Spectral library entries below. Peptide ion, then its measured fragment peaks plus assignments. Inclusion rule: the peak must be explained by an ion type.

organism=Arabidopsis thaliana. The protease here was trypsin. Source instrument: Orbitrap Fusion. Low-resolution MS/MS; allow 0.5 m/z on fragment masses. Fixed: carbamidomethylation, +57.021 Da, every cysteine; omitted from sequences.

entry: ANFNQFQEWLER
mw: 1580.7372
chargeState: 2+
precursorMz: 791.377
mz_array: [120.2, 169.1, 175.1, 186.1, 304.2, 316.2, 333.2, 400.2, 417.2, 419.2, 447.1, 603.3, 604.2, 732.3, 733.4, 843.5, 860.4, 861.5, 1007.5, 1008.5, 1135.6, 1136.5, 1249.6, 1250.6, 1396.7, 1397.7]
intensity_array: [172, 171, 406, 465, 159, 86, 85, 74, 296, 107, 76, 325, 102, 296, 126, 114, 647, 232, 999, 310, 313, 221, 353, 310, 102, 80]
assignment: ["imm(F)", "b2-NH3+", "y1+", "b2+", "y2+", "b3-NH3+", "b3+", "y3-NH3+", "y3+", "a4+", "b4+", "y4+", "y4+ iso1", "y5+", "y5+ iso1", "y6-NH3+", "y6+", "y6+ iso1", "y7+", "y7+ iso1", "y8+", "y8+ iso1", "y9+", "y9+ iso1", "y10+", "y10+ iso1"]
Assignment confidence: 99%

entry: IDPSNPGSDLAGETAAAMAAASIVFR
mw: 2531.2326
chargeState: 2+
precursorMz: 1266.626
mz_array: [175.1, 509.3, 527.3, 621.4, 622.3, 692.4, 751.4, 763.4, 834.5, 835.4, 965.5, 1003.4, 1036.7, 1037.7, 1107.7, 1152.9, 1178.6, 1179.6, 1279.6, 1280.7, 1408.7, 1409.8, 1465.7, 1466.8, 1536.8]
intensity_array: [226, 139, 291, 266, 132, 142, 162, 592, 386, 217, 460, 744, 761, 132, 415, 463, 341, 301, 471, 451, 381, 276, 999, 843, 460]
assignment: ["y1+", "b5-H2O+", "b5+", "y5+", "y5+ iso1", "y6+", "b8-NH3+", "y7+", "y8+", "y8+ iso1", "y9+", "y21++", "y10+", "y10+ iso1", "y11+", "y24++", "y12+", "y12+ iso1", "y13+", "y13+ iso1", "y14+", "y14+ iso1", "y15+", "y15+ iso1", "y16+"]
Assignment confidence: 99%

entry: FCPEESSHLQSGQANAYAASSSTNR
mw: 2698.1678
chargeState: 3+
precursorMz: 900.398
mz_array: [280.1, 291.1, 308.0, 477.3, 564.3, 651.4, 722.4, 723.3, 793.4, 794.4, 872.5, 956.5, 957.5, 975.6, 1018.9, 1027.4, 1083.6, 1141.5, 1142.5, 1148.1, 1196.7, 1212.6, 1213.6]
intensity_array: [67, 92, 331, 68, 145, 224, 403, 205, 645, 183, 109, 489, 164, 60, 60, 213, 56, 244, 84, 66, 999, 151, 90]
assignment: ["a2+", "b2-NH3+", "b2+", "y4+", "y5+", "y6+", "y7+", "y7+ iso1", "y8+", "y8+ iso1", "b16++", "y9+", "y9+ iso1", "y19++", "y20++", "y10+", "y21++", "y11+", "y11+ iso1", "y22++", "y23++", "y12+", "y12+ iso1"]
Assignment confidence: 99%

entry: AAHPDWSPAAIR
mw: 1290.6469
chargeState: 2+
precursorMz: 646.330
mz_array: [175.0, 252.1, 262.1, 280.1, 507.0, 527.3, 566.5, 575.2, 614.4, 615.4, 800.5, 801.5, 915.5, 916.5, 995.6, 996.5, 1012.5, 1013.5]
intensity_array: [52, 22, 135, 365, 49, 62, 176, 99, 66, 26, 285, 126, 91, 63, 28, 15, 999, 641]
assignment: ["y1+", "a3+", "b3-H2O+", "b3+", "y9++", "y5+", "y10-H2O++", "y10++", "y6+", "y6+ iso1", "y7+", "y7+ iso1", "y8+", "y8+ iso1", "y9-NH3+", "y9-NH3+ iso1", "y9+", "y9+ iso1"]
Assignment confidence: 99%

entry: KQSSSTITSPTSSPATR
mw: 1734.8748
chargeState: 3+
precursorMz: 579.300
mz_array: [129.1, 157.1, 175.1, 240.2, 344.2, 408.7, 417.4, 427.3, 444.2, 445.2, 452.0, 518.4, 531.3, 532.4, 601.4, 618.4, 619.4, 620.4, 702.4, 714.4, 719.4, 720.4, 732.4, 733.4, 798.4, 799.4, 815.5, 816.4, 817.4, 833.4, 834.5, 885.5, 902.5, 903.5, 904.4, 920.5, 921.5, 986.5, 1004.5, 1005.5]
intensity_array: [101, 37, 49, 32, 34, 448, 77, 52, 233, 64, 107, 39, 140, 51, 138, 377, 398, 99, 40, 54, 347, 162, 228, 83, 147, 87, 141, 999, 386, 97, 41, 84, 82, 251, 95, 130, 69, 35, 142, 66]
assignment: ["b2++", "y1-H2O+", "y1+", "b2-NH3+", "b3+", "y8++", "b8++", "y4-NH3+", "y4+", "y4+ iso1", "b9-H2O++ or y9++", "b5+", "y5+", "y5+ iso1", "b6-H2O+ or y6-NH3+", "y6+", "b6+", "b6+ iso1", "y7-NH3+", "b7-H2O+", "y7+", "y7+ iso1", "b7+", "b7+ iso1", "y8-H2O+", "y8-H2O+ iso1", "b8-H2O+", "y8+", "y8+ iso1", "b8+", "b8+ iso1", "y9-H2O+", "b9-H2O+", "y9+", "y9+ iso1", "b9+", "b9+ iso1", "y10-H2O+", "y10+", "y10+ iso1"]
Assignment confidence: 99%